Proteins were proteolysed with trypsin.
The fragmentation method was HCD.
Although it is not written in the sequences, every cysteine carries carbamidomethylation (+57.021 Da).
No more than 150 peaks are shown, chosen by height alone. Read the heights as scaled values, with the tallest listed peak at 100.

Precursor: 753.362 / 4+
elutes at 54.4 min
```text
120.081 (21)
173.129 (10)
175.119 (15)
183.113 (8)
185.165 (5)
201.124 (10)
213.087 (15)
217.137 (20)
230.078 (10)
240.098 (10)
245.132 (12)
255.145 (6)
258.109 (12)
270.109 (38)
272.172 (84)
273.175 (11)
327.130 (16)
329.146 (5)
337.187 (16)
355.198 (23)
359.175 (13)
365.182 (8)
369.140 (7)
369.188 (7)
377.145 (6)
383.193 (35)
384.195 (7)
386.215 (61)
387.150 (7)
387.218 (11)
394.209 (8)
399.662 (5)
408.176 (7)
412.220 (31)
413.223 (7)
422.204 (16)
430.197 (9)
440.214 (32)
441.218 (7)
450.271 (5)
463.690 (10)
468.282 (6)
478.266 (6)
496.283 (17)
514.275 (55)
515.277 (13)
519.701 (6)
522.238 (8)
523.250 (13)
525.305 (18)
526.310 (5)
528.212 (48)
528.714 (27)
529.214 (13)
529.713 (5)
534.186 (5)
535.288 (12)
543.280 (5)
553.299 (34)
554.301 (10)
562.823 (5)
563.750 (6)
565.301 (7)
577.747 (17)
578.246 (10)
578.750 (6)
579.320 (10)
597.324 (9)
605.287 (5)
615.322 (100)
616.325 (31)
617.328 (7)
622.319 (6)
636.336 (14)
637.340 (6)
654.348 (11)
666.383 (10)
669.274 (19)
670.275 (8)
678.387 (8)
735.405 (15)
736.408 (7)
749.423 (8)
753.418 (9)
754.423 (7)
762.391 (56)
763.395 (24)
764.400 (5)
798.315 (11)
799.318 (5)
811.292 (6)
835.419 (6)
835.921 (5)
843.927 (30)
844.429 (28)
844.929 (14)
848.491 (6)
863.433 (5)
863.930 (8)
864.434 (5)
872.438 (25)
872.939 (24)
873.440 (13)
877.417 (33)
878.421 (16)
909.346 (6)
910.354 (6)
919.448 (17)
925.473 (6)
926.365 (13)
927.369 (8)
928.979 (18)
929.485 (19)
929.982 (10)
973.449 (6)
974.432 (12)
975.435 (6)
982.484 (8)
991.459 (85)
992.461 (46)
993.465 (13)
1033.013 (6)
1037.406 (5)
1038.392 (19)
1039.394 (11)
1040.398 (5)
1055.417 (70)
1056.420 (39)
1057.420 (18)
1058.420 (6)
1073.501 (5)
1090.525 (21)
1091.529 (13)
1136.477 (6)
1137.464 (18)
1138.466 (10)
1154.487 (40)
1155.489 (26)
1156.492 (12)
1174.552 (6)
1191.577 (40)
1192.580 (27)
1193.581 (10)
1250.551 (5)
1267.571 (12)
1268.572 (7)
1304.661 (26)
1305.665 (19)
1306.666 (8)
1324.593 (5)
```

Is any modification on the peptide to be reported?
Affirmative: oxidation on M5.

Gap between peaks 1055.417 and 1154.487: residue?
Between the peaks lies a gap of 99.070, matching valine (V), for which the residue mass is 99.068.

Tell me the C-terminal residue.
The residue is arginine (R).

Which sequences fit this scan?
MLNYM(ox)EQEVIGPDGIITVNDFTQNPR - 99%

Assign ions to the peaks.
mz,ion
175.119,y1
272.172,y2
386.215,y3
514.275,y4
615.322,y5
762.391,y6
877.417,y7
991.459,y8
1090.525,y9
1191.577,y10
1304.661,y11
843.927,y15++
872.438,y16++
928.979,y17++
245.132,b2
359.175,b3
522.238,b4
669.274,b5
798.315,b6
1055.417,b8
1154.487,b9
1267.571,b10
1324.593,b11
255.145,y2-NH3
369.188,y3-NH3
973.449,y8-H2O
974.432,y8-NH3
1073.501,y9-NH3
1174.552,y10-NH3
835.419,y15-NH3++
863.433,y16-H2O++
863.930,y16-NH3++
909.346,b7-NH3
1037.406,b8-H2O
1038.392,b8-NH3
1136.477,b9-H2O
1137.464,b9-NH3
1250.551,b10-NH3
217.137,a2
173.129,int(TV-CO)
183.113,int(TV-H2O)
201.124,int(TV)
213.087,int(PD)
230.078,int(ND)
240.098,int(EQ-H2O)
258.109,int(EQ)
270.109,int(GPD)
327.130,int(GPDG)
329.146,int(VND)
369.140,int(EQE-H2O)
377.145,int(NDF)
383.193,int(IGPD)
387.150,int(EQE)
430.197,int(TVND)
534.186,int(M(ox)EQE)
597.324,int(PDGIIT)
120.081,imm. F
273.175,y2 isotope
384.195,int(IGPD) isotope
387.218,y3 isotope
515.277,y4 isotope
616.325,y5 isotope
617.328,y5 2nd isotope
670.275,b5 isotope
763.395,y6 isotope
764.400,y6 2nd isotope
799.318,b6 isotope
835.921,y15-NH3++ isotope
844.429,y15++ isotope
844.929,y15++ 2nd isotope
864.434,y16-NH3++ isotope
872.939,y16++ isotope
873.440,y16++ 2nd isotope
878.421,y7 isotope
910.354,b7-NH3 isotope
929.485,y17++ isotope
929.982,y17++ 2nd isotope
975.435,y8-NH3 isotope
992.461,y8 isotope
993.465,y8 2nd isotope
1039.394,b8-NH3 isotope
1040.398,b8-NH3 2nd isotope
1056.420,b8 isotope
1057.420,b8 2nd isotope
1058.420,b8 3rd isotope
1091.529,y9 isotope
1138.466,b9-NH3 isotope
1155.489,b9 isotope
1156.492,b9 2nd isotope
1192.580,y10 isotope
1193.581,y10 2nd isotope
1268.572,b10 isotope
1305.665,y11 isotope
1306.666,y11 2nd isotope